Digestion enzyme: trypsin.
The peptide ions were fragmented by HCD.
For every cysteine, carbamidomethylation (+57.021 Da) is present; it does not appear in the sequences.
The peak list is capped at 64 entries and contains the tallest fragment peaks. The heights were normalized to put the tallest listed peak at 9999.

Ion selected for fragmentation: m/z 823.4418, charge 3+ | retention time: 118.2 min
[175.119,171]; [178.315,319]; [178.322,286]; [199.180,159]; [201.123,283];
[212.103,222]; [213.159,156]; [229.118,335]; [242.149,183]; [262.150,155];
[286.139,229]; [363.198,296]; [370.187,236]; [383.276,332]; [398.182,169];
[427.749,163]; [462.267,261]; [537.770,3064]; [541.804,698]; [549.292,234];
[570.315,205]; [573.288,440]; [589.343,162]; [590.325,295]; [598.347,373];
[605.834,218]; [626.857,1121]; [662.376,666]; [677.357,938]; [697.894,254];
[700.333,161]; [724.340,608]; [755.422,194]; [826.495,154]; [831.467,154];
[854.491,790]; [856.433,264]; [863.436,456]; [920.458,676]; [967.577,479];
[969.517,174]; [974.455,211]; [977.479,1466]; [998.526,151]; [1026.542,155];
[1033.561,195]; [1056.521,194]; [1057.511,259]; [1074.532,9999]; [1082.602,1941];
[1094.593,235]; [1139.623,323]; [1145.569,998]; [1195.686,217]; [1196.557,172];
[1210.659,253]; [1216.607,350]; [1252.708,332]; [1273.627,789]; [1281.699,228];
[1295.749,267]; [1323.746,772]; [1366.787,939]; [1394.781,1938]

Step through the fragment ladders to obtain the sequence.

The precursor, m/z 823.4418 with charge state 3+, has neutral mass 2467.304 Da.

Reading the y ions from the C-terminus, with water plus a proton (19.018) as the start:
y1 175.119: +156.101 = R
y2 262.150: +87.031 = S
y3 363.198: +101.048 = T
y4 462.267: +99.069 = V
y5 590.325: +128.058 = Q
y6 677.357: +87.032 = S
y7 863.436: +186.079 = W
y8 920.458: +57.022 = G
y9 977.479: +57.021 = G
y10 1074.532: +97.053 = P
y11 1145.569: +71.037 = A
y12 1216.607: +71.038 = A
y13 1273.627: +57.020 = G
Last y ion to MH+: 1194.68 = a gap, not read here

b series, read from the N-terminus, beginning at a proton (1.007):
b 383.276: +382.269 = a gap, not read here
b 755.422: +372.146 = a mass that would fit W + W
b 854.491: +99.069 = V
b 967.577: +113.086 = L/I
b 1082.602: +115.025 = D
b 1195.686: +113.084 = L/I
b 1252.708: +57.022 = G
b 1323.746: +71.038 = A
b 1394.781: +71.035 = A

The steps fix [382.269 Da][372.146 Da]VLDLGAAPGGWSQVTSR, where a mass stands for residues that they leave open. Leu and Ile weigh the same, so both are written L.

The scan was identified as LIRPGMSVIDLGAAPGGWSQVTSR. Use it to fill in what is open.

- LIR: calculated 382.269, observed 382.269
- PGMS: calculated 372.147, observed 372.146
Peptide mass: 2467.301 Da (calculated).

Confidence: 0.99
Fragment matches:
- 175.119: y1
- 199.180: a2
- 201.123: int(VT)
- 212.103: int(PGG)
- 213.159: int(VI)
- 229.118: int(ID)
- 242.149: int(LGA)
- 262.150: y2
- 286.139: int(DLG)
- 363.198: y3
- 383.276: b3
- 398.182: int(PGGW)
- 427.749: b8²⁺
- 462.267: y4
- 537.770: y10²⁺
- 541.804: b10²⁺
- 573.288: y11²⁺
- 589.343: b11-H2O²⁺
- 590.325: y5
- 598.347: b11²⁺
- 626.857: b12²⁺
- 662.376: b13²⁺
- 677.357: y6
- 697.894: b14²⁺
- 755.422: b7
- 826.495: a8
- 854.491: b8
- 863.436: y7
- 920.458: y8
- 967.577: b9
- 977.479: y9
- 1056.521: y10-H2O
- 1057.511: y10-NH3
- 1074.532: y10
- 1082.602: b10
- 1145.569: y11
- 1195.686: b11
- 1216.607: y12
- 1252.708: b12
- 1273.627: y13
- 1295.749: a13
- 1323.746: b13
- 1366.787: a14
- 1394.781: b14